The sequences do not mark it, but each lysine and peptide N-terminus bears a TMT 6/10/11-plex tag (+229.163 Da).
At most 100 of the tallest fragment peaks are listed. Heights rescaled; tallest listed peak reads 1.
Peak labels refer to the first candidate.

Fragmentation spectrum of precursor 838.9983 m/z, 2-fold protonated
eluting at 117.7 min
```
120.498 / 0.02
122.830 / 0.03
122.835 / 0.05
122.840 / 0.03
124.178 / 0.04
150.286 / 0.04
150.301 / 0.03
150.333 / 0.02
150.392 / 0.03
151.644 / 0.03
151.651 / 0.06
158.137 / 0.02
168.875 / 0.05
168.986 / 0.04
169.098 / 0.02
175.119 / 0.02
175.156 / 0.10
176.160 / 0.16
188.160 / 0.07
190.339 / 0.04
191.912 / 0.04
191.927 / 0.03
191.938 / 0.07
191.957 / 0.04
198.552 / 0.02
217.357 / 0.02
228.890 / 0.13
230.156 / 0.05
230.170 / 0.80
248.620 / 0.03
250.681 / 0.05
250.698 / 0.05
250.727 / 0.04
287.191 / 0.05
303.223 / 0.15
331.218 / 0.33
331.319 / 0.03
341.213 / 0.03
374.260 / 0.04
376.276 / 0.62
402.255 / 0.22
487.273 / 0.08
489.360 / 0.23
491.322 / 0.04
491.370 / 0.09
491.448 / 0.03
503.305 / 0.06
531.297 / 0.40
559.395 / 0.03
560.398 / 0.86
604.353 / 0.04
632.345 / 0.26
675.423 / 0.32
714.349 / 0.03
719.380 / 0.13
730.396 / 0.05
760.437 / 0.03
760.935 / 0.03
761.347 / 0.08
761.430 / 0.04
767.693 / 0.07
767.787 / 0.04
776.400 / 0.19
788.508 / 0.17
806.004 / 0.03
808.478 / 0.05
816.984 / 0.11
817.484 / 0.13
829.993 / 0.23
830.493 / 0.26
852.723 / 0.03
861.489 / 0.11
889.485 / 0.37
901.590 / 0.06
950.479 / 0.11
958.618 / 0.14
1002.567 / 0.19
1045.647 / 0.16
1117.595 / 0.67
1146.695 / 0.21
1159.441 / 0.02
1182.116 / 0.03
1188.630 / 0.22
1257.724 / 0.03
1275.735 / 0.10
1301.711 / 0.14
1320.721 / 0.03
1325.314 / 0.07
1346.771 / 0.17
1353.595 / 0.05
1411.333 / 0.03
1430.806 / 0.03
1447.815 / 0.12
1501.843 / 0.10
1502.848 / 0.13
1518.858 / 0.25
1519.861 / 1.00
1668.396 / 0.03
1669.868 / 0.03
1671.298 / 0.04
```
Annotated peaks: 376.276: y1 +K, 489.360: y2 +L, 560.398: y3 +A, 675.423: y4 +D, 788.508: y5 +I, 901.590: y6 +L, 958.618: y7 +G, 1045.647: y8 +S, 1146.695: y9 +T, 1275.735: y10 +E, 1346.771: y11 +A, 331.218: b1 +T, 402.255: b2 +A, 531.297: b3 +E, 632.345: b4 +T, 719.380: b5 +S, 776.400: b6 +G, 889.485: b7 +L, 1002.567: b8 +I, 1117.595: b9 +D, 1188.630: b10 +A, 1301.711: b11 +L, 1257.724: y10-H2O, 303.223: a1, 374.260: a2, 503.305: a3, 604.353: a4, 861.489: a7, 829.993: precursor-H2O²⁺, 230.170: tag ion, 830.493: precursor-H2O²⁺+i
Rank 1: TAETSGLIDALK
Estimated confidence: 0.99
Also possible: -
PTMs: only the fixed ones
Molecular formula: C68[13C]8H131N15[15N]2O24
Monoisotopic mass: 1675.9762 Da
Precursor error: +3.5 ppm
Share of listed intensity explained: 63%
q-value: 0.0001
Residues whose order the peaks leave open: none

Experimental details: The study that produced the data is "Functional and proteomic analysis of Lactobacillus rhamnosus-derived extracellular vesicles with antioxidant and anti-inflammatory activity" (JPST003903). Sample species: Lacticaseibacillus rhamnosus. The study compares the proteomes of naturally secreted extracellular vesicles (EVs) and artificially generated cell-derived vesicles (CDVs) from a water kefir isolate of Lactobacillus rhamnosus. The vesicle types were also compared in antioxidant and anti-inflammatory cell assays. Six samples were TMT 6-plex labelled and pooled into one LC-MS/MS run. Sample conditions: strain: BS-Pro-8 (KCTC 15876BP); material: bacterial vesicles (extracellular vesicles and cell-derived vesicles, pooled); method: TMT 6-plex, nano-LC C18, Orbitrap Exploris 480; tmt channels: extracellular vesicles and cell-derived vesicles. Proteins were proteolysed with trypsin. Fragmentation type: HCD.